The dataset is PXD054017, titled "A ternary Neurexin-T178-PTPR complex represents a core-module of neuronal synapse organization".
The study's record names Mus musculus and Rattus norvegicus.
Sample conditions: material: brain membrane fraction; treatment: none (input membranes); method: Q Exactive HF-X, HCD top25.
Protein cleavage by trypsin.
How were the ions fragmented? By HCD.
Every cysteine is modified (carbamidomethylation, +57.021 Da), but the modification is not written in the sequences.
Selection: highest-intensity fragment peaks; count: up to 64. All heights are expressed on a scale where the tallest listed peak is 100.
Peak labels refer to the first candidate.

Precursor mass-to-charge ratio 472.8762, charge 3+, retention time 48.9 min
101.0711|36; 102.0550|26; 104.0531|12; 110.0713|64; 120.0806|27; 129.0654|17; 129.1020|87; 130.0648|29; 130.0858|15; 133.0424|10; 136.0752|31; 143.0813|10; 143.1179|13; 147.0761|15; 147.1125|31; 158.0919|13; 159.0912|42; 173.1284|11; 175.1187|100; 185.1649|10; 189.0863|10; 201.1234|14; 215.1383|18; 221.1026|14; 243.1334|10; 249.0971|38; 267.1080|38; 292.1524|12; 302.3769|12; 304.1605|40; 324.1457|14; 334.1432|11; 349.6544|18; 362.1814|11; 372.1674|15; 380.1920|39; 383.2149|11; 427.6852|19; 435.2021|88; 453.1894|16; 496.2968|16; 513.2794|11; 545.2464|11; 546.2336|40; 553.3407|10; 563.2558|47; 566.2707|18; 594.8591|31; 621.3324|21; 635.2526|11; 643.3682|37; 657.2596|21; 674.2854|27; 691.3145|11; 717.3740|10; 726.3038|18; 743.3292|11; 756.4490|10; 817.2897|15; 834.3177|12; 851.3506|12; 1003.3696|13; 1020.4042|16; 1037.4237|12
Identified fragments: [(175.1187, "y1 +R"), (304.1605, "y2 +E"), (435.2021, "y3 +M"), (563.2558, "y4 +Q"), (691.3145, "y5 +Q"), (851.3506, "y6 +C"), (1037.4237, "y7 +W"), (243.1334, "b2 +LE"), (380.1920, "b3 +H"), (566.2707, "b4 +W"), (726.3038, "b5 +C"), (427.6852, "b6++ +Q"), (158.0919, "y1-NH3"), (545.2464, "y4-H2O"), (546.2336, "y4-NH3"), (674.2854, "y5-NH3"), (834.3177, "y6-NH3"), (1020.4042, "y7-NH3"), (362.1814, "b3-H2O"), (215.1383, "a2"), (249.0971, "int(EH-H2O)"), (267.1080, "int(EH)"), (324.1457, "int(HW)"), (453.1894, "int(EHW)"), (101.0711, "Imm-Q"), (102.0550, "Imm-E"), (104.0531, "Imm-M"), (110.0713, "Imm-H"), (133.0424, "Imm-C(cam)"), (159.0912, "Imm-W")]
Likeliest peptide: LEHWCQQMER
Chance of being right: 99%
Modifications: only the fixed ones
Formula: C59H89N19O18S2
Calculated mass: 1415.6074 Da
Precursor error: -0.5 ppm
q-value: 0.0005
Order not fixed by the main ion series: L1-E2